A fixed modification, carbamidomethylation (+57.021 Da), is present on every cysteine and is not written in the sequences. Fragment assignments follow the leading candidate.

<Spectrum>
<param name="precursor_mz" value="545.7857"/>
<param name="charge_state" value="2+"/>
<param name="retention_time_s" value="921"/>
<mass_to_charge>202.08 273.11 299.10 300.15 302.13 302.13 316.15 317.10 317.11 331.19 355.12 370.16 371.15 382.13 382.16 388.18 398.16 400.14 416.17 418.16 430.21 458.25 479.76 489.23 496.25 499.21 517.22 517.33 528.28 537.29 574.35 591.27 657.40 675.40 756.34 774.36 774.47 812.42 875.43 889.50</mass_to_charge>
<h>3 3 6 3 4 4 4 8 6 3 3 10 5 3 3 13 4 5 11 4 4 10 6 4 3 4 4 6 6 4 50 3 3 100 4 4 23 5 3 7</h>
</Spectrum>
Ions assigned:
517.33 y5
574.35 y6 +G
675.40 y7 +T
774.47 y8 +V
889.50 y9 +D
317.11 b4
416.17 b5 +V
517.22 b6 +T
774.36 b9 +GSL
657.40 y7-H2O
479.76 y10-H2O++
299.10 b4-H2O
398.16 b5-H2O
499.21 b6-H2O
756.34 b9-H2O
388.18 a5
489.23 a6
537.29 p-NH3++
302.13 internal-SDV
Hits: {"GGSDVTGSLVAK": "almost certain"}
Theoretical neutral mass: 1089.5666 Da
Intensity explained: 73%
Cleavages seen: 6 of 11
Neutral mass: 1089.557 Da
Order not fixed by the main ion series: G1-S3, S8-L9, V10-K12

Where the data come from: The protein sample was treated with trypsin for digestion.